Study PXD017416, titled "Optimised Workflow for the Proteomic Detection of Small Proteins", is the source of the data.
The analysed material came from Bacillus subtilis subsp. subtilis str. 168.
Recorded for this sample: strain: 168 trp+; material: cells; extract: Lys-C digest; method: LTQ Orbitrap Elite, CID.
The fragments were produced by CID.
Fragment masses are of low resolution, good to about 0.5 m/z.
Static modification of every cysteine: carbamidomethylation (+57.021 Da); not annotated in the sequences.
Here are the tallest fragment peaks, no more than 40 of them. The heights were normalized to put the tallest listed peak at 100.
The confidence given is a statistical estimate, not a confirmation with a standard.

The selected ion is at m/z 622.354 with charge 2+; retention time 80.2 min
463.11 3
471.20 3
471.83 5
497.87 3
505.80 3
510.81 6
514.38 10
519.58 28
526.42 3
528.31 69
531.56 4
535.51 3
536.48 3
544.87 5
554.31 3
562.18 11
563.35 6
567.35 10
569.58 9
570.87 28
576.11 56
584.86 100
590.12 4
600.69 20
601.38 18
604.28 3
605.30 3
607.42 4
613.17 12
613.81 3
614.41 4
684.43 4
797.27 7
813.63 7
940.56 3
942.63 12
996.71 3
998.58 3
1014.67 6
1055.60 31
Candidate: [Carbamyl]-LRGKSVEELLG, probability 0.75; LRGK[Carbamyl]SVEELLG, probability 0.10
Same sequence; the site is what is uncertain.
Ion assignments, taking the likeliest candidate: b10^2 (584.86), b9^2 (528.31), b9 (1055.60), b8 (942.63), parent-H2O^2 (613.17), b5-H2O (567.35), b7 (813.63), b6 (684.43)